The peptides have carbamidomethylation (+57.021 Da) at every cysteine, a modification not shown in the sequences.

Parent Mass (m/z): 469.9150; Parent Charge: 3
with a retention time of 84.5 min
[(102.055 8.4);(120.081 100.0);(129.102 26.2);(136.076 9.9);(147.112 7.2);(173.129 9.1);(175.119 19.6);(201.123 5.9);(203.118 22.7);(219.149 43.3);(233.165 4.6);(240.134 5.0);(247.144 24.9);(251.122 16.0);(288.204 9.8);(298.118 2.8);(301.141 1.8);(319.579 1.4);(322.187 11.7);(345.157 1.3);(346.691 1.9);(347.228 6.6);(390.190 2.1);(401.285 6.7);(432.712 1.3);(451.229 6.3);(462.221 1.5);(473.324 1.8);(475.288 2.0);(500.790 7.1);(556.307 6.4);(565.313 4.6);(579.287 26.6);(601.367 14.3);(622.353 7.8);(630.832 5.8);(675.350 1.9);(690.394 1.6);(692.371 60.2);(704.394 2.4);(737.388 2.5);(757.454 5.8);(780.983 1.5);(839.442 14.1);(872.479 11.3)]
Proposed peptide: FMEKDGVEAILR
Confidence: very high
Theoretical neutral mass: 1406.7228 Da; Error: +0.3 ppm; Share of listed intensity explained: 40%; Backbone bonds with an ion: 9 of 11; Species: Caenorhabditis elegans; Measured neutral mass: 1406.723 Da; Residues the ladder does not order: G6-V7, E8-A9
Interpreted peaks: imm. E 102.055; imm. F 120.081; y1 175.119; a2 251.122; y2 288.204; y3 401.285; y9++ 500.790; y10-H2O++ 556.307; y10++ 565.313; y5 601.367; y11++ 630.832; y7 757.454; y8 872.479
Another precursor seems to contribute: VFLQEFR [z=2] - b2 247.144; y2 322.187; y3 451.229; y4 579.287; y5 692.371; y6 839.442

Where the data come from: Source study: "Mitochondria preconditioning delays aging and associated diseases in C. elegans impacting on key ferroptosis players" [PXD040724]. The sample was sourced from Caenorhabditis elegans. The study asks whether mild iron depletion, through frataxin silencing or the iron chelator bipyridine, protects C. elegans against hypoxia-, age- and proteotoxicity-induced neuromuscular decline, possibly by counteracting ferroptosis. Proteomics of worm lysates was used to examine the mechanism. The sample: material: whole worms; extract: tryptic digest of worm lysate. enzyme=trypsin. Spectrometer: Q Exactive.